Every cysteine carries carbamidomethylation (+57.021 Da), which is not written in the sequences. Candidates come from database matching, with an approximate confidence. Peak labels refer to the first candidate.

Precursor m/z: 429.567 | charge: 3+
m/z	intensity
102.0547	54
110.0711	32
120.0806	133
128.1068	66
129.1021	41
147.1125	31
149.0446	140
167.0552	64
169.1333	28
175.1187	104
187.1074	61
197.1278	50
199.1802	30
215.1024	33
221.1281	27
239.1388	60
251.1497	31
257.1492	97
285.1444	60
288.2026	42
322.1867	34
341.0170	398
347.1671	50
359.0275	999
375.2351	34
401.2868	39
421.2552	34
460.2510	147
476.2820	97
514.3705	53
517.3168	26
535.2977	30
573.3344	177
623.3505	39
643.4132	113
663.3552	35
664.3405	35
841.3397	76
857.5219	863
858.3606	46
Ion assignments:
y1+ +R	175.1187
y2+ +I	288.2026
y3+ +S	375.2351
y4+ +T	476.2820
y5+ +F	623.3505
b2+ +HI	251.1497
b3+ +A	322.1867
b4+ +V	421.2552
b5+ +N	535.2977
b6+ +E	664.3405
imm. E	102.0547
imm. H	110.0711
imm. F	120.0806
Sequence: HIAVNEFTSIR
Certainty: high
Modifications: none
Formula: C57H91N17O17
Calculated mass: 1285.6779 Da
Matched intensity: 16%
Bonds covered: 9 of 10
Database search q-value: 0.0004
Observed mass: 1285.679 Da

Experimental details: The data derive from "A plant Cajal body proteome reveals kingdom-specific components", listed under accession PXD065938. Organism of origin: Nicotiana benthamiana. Sample details: material: leaf nuclear fractions and isolated Cajal bodies; extract: fluorescence-activated sorted nuclei and particles, crosslink reversed; method: label-free, Orbitrap Exploris 480, top20 HCD; pooled peak list. For digestion, trypsin was used. Processing: isotope clusters collapsed and converted to charge 1; other peaks left as measured.